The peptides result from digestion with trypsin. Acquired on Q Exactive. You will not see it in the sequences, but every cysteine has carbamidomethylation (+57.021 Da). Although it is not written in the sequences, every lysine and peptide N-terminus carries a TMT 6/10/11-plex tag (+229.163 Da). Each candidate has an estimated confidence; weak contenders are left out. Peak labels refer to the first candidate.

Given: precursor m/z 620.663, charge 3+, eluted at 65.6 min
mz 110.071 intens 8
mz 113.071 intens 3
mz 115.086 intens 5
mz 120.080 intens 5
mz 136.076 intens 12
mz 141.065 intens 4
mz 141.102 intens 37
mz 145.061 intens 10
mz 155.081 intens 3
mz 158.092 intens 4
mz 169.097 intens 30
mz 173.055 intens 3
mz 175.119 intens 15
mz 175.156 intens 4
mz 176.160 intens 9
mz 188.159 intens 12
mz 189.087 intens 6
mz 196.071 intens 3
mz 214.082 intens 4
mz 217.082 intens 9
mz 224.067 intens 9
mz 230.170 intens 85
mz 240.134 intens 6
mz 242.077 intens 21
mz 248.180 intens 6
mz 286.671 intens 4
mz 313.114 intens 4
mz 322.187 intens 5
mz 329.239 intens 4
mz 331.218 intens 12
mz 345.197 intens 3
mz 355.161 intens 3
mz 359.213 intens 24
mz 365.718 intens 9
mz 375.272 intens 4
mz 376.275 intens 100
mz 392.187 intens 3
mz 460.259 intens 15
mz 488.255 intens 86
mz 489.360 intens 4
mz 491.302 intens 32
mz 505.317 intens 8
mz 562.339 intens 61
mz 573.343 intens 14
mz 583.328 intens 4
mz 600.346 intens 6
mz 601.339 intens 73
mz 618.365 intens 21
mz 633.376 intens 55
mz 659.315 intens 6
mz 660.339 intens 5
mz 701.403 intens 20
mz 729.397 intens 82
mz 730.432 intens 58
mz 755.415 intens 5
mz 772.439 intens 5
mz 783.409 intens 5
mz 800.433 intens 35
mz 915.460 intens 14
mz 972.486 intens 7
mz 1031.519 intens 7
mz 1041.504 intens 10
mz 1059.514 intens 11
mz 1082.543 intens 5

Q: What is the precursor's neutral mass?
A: The calculation (m/z − 1.00728) × 3 returns 1858.967 Da.

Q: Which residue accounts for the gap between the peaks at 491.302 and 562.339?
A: Taking the difference yields 71.037, in agreement with alanine (A), residue mass 71.037.

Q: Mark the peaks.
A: 376.275 is y1, 491.302 is y2, 562.339 is y3, 633.376 is y4, 730.432 is y5, 365.718 is y5^2, 359.213 is b1, 488.255 is b2, 601.339 is b3, 729.397 is b4, 800.433 is b5, 915.460 is b6, 972.486 is b7, 1059.514 is b8, 583.328 is b3-H2O, 783.409 is b5-NH3, 1041.504 is b8-H2O, 331.218 is a1, 460.259 is a2, 573.343 is a3, 701.403 is a4, 772.439 is a5, 1031.519 is a8, 141.102 is int. AP-CO, 145.061 is int. GS, 169.097 is int. AP, 173.055 is int. N[Deamidated]G, 240.134 is int. APA, 355.161 is int. PAAD, 230.170 is intact tag

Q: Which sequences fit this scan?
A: EELQAN[Deamidated]GSAPAADK
How sure: very strong, 99%

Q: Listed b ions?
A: b1, b2, b3, b4, b5, b6, b7 and b8.

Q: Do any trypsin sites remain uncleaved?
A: No.